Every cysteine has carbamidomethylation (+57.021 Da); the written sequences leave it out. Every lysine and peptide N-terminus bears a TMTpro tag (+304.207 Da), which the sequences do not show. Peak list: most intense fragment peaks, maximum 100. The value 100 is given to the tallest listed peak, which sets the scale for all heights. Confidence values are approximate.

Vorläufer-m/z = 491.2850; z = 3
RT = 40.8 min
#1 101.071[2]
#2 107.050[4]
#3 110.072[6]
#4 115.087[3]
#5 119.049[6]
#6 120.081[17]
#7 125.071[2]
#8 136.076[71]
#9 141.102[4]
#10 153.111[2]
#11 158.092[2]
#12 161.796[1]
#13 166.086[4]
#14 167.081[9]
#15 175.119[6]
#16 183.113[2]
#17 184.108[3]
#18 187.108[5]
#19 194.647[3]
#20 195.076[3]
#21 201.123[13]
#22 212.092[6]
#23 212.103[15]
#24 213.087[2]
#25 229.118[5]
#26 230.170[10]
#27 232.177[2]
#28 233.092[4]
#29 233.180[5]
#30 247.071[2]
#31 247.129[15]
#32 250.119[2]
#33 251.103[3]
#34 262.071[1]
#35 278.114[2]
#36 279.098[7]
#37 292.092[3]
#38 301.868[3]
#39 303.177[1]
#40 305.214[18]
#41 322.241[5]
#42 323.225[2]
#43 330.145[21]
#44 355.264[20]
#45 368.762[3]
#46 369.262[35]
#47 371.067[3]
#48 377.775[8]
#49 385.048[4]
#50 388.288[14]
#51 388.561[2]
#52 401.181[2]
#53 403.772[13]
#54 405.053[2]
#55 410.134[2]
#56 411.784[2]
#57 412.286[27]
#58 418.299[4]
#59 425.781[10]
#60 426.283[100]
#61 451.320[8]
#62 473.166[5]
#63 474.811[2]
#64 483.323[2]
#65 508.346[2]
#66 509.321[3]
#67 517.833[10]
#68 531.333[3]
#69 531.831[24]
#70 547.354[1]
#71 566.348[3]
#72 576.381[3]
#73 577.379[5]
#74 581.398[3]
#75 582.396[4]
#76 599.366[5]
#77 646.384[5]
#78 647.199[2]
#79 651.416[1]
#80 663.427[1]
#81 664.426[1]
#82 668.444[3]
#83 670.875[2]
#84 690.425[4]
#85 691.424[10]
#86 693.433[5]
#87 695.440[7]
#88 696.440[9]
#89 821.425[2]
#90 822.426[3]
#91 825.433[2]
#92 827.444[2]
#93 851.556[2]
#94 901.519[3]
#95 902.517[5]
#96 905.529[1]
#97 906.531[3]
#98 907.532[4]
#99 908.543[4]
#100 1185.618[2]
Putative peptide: KNPNYDL
Est. probability: 0.95
Modified residues: only the fixed ones
Elemental formula: C54[13C]14H108N12[15N]4O19
Calculated mass: 1470.8328 Da
Share of listed intensity explained: 38%
Cleavages seen: 6 of 6
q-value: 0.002
From protein: 26S proteasome non-ATPase regulatory subunit 2 (PSMD2, Q13200)
Residues: 902-908
Protein's organism: Homo sapiens
Stretches of unproven order: none
Identified fragments:
imm. Y: 136.076
y2-H2O: 229.118
y2: 247.129
intact tag: 305.214
b1²⁺: 369.262
b2²⁺: 426.283
b3²⁺: 474.811
b4²⁺: 531.831
b6²⁺: 670.875
b2: 851.556

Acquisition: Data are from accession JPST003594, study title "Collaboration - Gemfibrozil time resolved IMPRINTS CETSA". The sample comes from Homo sapiens. Experimental condition: strain: PC3; fraction: 12. The protein sample was treated with trypsin for digestion. The peptide ions were fragmented by HCD; the mass spectrometer was Q Exactive.